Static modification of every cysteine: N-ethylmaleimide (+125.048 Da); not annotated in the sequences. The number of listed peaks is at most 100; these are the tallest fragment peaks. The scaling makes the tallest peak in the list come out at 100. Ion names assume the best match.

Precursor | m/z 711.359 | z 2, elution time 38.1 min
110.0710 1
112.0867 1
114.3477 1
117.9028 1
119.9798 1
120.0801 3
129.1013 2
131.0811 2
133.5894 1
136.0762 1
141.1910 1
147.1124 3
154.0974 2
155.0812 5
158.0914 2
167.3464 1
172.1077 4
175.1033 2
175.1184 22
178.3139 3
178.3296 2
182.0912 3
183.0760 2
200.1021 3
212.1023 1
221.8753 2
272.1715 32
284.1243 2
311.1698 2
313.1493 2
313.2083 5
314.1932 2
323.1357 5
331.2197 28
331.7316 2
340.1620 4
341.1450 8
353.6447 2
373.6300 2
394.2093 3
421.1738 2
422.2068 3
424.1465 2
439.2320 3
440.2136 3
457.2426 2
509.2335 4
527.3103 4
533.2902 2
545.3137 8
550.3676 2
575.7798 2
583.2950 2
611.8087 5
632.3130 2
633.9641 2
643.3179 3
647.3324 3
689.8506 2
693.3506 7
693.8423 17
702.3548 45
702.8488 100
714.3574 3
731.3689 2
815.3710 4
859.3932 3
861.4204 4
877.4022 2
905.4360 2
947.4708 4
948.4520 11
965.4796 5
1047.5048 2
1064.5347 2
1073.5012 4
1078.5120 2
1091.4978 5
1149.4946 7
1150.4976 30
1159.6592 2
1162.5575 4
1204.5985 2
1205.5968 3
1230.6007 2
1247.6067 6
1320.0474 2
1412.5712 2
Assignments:
175.12 → y1
331.22 → y2
545.31 → y4
731.37 → y6
965.48 → y8
1064.53 → y9
583.30 → y10^2
611.81 → y11^2
647.33 → y12^2
200.10 → b2
457.24 → b5
877.40 → b9
1091.50 → b11
1247.61 → b12
158.09 → y1-NH3
313.21 → y2-H2O
314.19 → y2-NH3
527.31 → y4-H2O
643.32 → y5-NH3
714.36 → y6-NH3
861.42 → y7-NH3
947.47 → y8-H2O
948.45 → y8-NH3
1047.50 → y9-NH3
1204.60 → y11-H2O
1205.60 → y11-NH3
182.09 → b2-H2O
183.08 → b2-NH3
340.16 → b4-H2O
341.15 → b4-NH3
439.23 → b5-H2O
440.21 → b5-NH3
859.39 → b9-H2O
1073.50 → b11-H2O
172.11 → a2
702.35 → precursor-H2O^2
702.85 → precursor-NH3^2
421.17 → int SFAD
112.09 → Imm-R-NH3
120.08 → Imm-F
Candidates:
* QAGTVSFADVDRR	99%
PTMs: none
Matched intensity: 63%
Backbone bonds with an ion: 9 of 12
Precursor neutral mass: 1420.703 Da

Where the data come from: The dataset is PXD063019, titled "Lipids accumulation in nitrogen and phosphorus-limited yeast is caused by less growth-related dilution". Species listed for the study: Yarrowia lipolytica and Rhodotorula toruloides. The sample: strain: IFO0880; material: cells; method: label-free data-dependent acquisition, Orbitrap Fusion Lumos. Proteins were digested with trypsin. Fragmentation type: HCD.